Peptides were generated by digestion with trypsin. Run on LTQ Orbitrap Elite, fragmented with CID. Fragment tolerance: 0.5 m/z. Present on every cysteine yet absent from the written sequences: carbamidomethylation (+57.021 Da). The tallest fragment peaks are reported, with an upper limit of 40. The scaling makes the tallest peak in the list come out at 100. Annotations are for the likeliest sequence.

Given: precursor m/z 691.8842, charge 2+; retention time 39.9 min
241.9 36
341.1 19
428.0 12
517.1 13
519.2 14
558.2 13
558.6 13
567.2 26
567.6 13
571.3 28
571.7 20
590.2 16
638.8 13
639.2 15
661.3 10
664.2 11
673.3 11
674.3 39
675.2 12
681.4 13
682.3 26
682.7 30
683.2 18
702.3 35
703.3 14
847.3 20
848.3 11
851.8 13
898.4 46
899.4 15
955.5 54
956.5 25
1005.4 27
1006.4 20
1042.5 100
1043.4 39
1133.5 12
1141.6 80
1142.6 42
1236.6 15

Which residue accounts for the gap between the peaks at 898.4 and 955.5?
They sit 57.1 apart, and that matches glycine (G) (residue mass 57.0).

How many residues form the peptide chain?
Its length is 13 residues.

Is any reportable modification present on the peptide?
None.

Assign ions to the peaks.
517.1 -> y4 | 702.3 -> y6 +GQ | 898.4 -> y8 +PV | 955.5 -> y9 +G | 1042.5 -> y10 +S | 1141.6 -> y11 +V | 571.3 -> y11^2+ | 341.1 -> b3 +LQV | 681.4 -> b7 | 1236.6 -> b12 | 682.7 -> precursor-18^2+ | 703.3 -> y6 iso1 | 899.4 -> y8 iso1 | 956.5 -> y9 iso1 | 1043.4 -> y10 iso1 | 1142.6 -> y11 iso1

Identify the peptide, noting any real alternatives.
LQVSGPVGQEQIK (secure, 99%)

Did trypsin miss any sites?
Zero missed sites.